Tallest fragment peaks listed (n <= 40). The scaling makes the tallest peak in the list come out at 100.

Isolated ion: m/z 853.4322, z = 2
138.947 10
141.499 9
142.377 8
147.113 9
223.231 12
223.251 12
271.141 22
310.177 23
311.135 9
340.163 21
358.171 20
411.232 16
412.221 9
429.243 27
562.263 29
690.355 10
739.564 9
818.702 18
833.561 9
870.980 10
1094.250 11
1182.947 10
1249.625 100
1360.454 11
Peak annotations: 147.113 y1, 310.177 y2, 562.263 y4, 690.355 y5, 1249.625 y10, 271.141 b3, 358.171 b4, 340.163 b4-H2O
ID: VGNSVLESMVKHDYK [0.99]
Mods: none | Elemental formula: C74H120N20O24S | Precursor error: -0.4 ppm | Bond coverage: 7 of 14 | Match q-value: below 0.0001 | Protein's organism: Nitrososphaera viennensis | Observed mass: 1704.850 Da | Order not fixed by the main ion series: V1-N3, L6-V10, H12-D13

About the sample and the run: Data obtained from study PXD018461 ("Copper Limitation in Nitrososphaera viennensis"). The analysed material came from Nitrososphaera viennensis EN76. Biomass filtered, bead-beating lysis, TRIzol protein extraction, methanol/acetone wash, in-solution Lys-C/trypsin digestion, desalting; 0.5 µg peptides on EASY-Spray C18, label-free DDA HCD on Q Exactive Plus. The sample: strain: EN76; material: cells; treatment: copper limitation (TETA chelator); time: 13 days; extract: TRIzol protein extract. Proteins were subjected to digestion with trypsin. MS instrument: Q Exactive Plus. These are deconvoluted peaks, so an ion of higher charge, the precursor included, can appear at its 1+ m/z.